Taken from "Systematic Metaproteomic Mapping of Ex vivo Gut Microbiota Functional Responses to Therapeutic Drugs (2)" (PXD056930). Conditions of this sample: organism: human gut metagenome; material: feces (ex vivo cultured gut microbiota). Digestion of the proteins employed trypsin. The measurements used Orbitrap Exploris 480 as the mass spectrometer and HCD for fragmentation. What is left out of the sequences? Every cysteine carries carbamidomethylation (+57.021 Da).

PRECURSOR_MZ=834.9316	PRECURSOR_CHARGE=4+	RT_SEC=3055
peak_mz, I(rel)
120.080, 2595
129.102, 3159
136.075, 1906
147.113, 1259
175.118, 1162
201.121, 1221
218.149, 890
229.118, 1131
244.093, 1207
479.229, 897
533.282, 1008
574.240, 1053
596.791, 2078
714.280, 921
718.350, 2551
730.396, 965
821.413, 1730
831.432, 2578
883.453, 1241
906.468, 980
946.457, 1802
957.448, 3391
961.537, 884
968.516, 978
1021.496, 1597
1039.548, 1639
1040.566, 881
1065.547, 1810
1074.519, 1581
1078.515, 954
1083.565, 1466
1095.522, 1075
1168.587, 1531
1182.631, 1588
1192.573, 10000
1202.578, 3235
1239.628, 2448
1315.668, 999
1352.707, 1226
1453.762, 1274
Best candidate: IKADPEAGTLSVIDN[+0.9840]GIGMTLAEANDHLGTIAK (probable)
Bonds covered: 14 of 32; Residues whose order the peaks leave open: I1-T9, L10-S11, D14-N15, G16-I17, G18-M19, N25-I31
What each peak is:
129.10 y1-H2O
147.11 y1
201.12 y2-NH3
218.15 y2
533.28 b11-H2O 2+
821.41 y16 2+
883.45 b9
906.47 y18 2+
968.52 y9
1021.50 y20 2+
1039.55 y10
1065.55 b11-H2O
1083.57 b11
1168.59 y11
1182.63 b12
1239.63 y12
1352.71 y13
1453.76 y14